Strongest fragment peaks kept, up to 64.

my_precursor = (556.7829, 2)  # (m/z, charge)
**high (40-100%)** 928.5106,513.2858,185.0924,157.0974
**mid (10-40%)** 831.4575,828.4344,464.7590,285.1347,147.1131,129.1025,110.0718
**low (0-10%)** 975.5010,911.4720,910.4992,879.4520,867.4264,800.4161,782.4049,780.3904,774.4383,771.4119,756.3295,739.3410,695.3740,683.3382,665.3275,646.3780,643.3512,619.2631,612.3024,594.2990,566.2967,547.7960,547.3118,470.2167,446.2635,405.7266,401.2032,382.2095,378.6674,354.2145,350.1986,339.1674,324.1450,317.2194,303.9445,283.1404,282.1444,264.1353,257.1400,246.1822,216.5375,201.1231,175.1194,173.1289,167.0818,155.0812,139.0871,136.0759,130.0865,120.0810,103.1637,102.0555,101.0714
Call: HFGGAPGGLSGR
Conf.: high
Modified residues: none
Theoretical neutral mass: 1111.5523 Da
Cleavages seen: 5 of 11
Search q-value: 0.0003
Protein: Rho guanine nucleotide exchange factor 10-like protein (Arhgef10l, A2AWP8)
Protein positions: 1249-1260
Taxon: Mus musculus
Measured neutral mass: 1111.551 Da
Residues whose order the peaks leave open: G4-A5, P6-G11
Peak labels: 110.07: imm. H | 120.08: imm. F | 175.12: y1 | 257.14: a2 | 285.13: b2 | 324.15: b3-H2O | 470.22: b5 | 643.35: y7 | 771.41: y9 | 828.43: y10 | 975.50: y11
Likely also present: SPPGQVTEAVK, 2+, precursor 556.80. Ions: 147.11: y1 | 185.09: b2 | 246.18: y2 | 282.14: b3 | 317.22: y3 | 339.17: b4 | 446.26: y4 | 547.31: y5 | 566.30: b6 | 646.38: y6 | 774.44: y7 | 831.46: y8 | 867.43: b9 | 928.51: y9

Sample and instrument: Sample organism: Mus musculus. Recorded for this sample: genotype: wild type; health: healthy. Proteins were cut into peptides with trypsin. Instrument used: Q Exactive HF-X. Fragmentation used: HCD.